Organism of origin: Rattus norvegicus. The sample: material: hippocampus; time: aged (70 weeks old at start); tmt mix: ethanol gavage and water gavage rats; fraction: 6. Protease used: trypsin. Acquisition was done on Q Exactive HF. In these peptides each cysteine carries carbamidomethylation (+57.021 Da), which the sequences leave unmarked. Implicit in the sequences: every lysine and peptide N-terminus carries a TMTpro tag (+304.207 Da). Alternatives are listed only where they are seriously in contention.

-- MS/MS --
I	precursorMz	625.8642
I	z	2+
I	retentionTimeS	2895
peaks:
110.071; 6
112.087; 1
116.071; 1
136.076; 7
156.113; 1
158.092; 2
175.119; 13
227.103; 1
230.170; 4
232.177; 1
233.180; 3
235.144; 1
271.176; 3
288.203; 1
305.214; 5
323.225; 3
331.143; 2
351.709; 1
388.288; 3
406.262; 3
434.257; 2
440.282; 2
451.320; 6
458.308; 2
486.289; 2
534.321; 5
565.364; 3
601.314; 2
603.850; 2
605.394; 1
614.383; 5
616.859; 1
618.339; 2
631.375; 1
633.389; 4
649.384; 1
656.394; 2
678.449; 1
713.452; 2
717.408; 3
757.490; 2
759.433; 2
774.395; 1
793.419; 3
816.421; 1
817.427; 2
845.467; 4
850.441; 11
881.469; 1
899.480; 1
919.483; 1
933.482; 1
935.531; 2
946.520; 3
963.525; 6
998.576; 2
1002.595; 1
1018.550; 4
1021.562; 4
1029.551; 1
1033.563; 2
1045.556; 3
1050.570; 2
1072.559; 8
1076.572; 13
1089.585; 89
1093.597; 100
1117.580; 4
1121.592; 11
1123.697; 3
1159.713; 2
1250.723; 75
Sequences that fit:
1) TQVCGILR: 0.90
Calculated mass: 1249.7137 Da
Share of listed intensity explained: 31%
Protein match: Glucose-6-phosphate 1-dehydrogenase (G6pdx, P05370)
Location: 10-17
Protein's organism: Rattus norvegicus
Order not fixed by the main ion series: none
Peak assignments: 112.087 Imm-R-NH3, 158.092 y1-NH3, 175.119 y1, 271.176 y2-NH3, 288.203 y2, 305.214 tag ion, 406.262 b1, 458.308 y4, 534.321 b2, 601.314 y5-NH3, 605.394 a3, 616.859 p-H2O++, 618.339 y5, 633.389 b3, 717.408 y6, 793.419 b4, 845.467 y7, 850.441 b5, 935.531 a6, 963.525 b6, 1250.723 p